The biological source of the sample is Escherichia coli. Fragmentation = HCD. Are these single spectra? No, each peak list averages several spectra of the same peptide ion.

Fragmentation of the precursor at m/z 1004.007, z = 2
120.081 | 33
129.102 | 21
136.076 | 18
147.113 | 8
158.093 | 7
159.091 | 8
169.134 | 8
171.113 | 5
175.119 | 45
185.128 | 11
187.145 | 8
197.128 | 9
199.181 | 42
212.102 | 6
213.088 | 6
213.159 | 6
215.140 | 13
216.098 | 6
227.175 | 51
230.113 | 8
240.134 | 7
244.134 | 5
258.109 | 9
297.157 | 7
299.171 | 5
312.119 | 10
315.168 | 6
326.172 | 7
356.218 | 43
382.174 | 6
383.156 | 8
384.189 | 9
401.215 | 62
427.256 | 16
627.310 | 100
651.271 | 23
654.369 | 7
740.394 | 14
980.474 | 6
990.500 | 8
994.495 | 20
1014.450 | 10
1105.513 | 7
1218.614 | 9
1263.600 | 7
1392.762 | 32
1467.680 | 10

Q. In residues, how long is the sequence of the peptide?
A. 17 residues.

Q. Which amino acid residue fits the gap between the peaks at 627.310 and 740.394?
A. For a gap of 113.084, the match is leucine or isoleucine (L/I), with residue mass 113.084.

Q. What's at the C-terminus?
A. R = arginine.

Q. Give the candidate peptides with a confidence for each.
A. {"ILELAGF[+44.9851]LDSYIPEPER": 0.99}

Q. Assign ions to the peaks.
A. 175.12 -> y1; 401.22 -> y3; 627.31 -> y5; 740.39 -> y6; 1105.51 -> y9; 1467.68 -> y12; 227.18 -> b2; 356.22 -> b3; 158.09 -> y1-NH3; 384.19 -> y3-NH3; 199.18 -> a2; 185.13 -> internal-LA; 427.26 -> internal-LELA; 120.08 -> immonium F; 136.08 -> immonium Y

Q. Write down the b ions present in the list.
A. b2 and b3.

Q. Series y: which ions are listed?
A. y1, y3, y5, y6, y9 and y12.

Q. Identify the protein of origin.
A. Elongation factor Tu 2 (tufB, P0CE48), residues 189 to 205; it is shared, with other genes numbering 1.